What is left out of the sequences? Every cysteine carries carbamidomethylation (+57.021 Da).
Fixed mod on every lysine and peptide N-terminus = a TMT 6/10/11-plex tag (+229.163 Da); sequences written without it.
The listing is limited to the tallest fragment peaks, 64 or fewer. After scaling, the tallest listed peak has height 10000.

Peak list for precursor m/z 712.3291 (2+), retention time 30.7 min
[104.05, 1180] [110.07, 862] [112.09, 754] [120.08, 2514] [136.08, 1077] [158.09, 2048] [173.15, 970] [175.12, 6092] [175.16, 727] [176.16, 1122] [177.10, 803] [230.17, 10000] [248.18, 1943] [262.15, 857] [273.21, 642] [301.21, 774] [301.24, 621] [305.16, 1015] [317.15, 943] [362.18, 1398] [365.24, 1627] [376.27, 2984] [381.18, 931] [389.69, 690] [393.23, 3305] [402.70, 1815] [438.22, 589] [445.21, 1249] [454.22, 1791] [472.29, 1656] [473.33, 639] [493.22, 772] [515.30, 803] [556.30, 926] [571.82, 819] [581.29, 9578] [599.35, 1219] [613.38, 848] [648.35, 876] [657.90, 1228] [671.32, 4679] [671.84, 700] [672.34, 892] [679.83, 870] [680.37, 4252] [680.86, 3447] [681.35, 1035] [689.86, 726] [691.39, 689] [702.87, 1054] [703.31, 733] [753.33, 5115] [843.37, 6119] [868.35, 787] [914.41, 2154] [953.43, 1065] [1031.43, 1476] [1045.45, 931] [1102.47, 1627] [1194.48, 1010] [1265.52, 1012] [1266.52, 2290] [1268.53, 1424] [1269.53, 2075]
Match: YYDGN(+0.98)AMGFR, 0.99
PTMs: deamidation on N5; Formula: C61[13C]4H91N14[15N]O19S; Monoisotopic mass: 1422.6441 Da; Error: -0.3 ppm; Explained intensity: 56%; From protein: Deoxyguanosinetriphosphate triphosphohydrolase (E8L03_12505, A0ABX6NGE6); Location: 163-172; Taxon: Oceanidesulfovibrio marinus; Neutral mass: 1422.644 Da; Order not shown by the fragments: G4-N5
Peak labels:
ion	m/z
y1	175.12
y5	581.29
y7	753.33
y8	868.35
y9	1031.43
b1	393.23
b2	556.30
b3	671.32
b5	843.37
b6	914.41
b7	1045.45
b8	1102.47
y1-17	158.09
y2-17	305.16
y3-17	362.18
y4-17	493.22
a1	365.24
immonium M	104.05
immonium R-17	112.09
immonium F	120.08
immonium Y	136.08
tag ion	230.17

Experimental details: This one is from Oceanidesulfovibrio marinus. Conditions of this sample: run type: fraction series; strain: CS1; material: cells. Peptides were produced with trypsin as the protease. The peptide ions were fragmented by HCD; the mass spectrometer was Q Exactive Plus.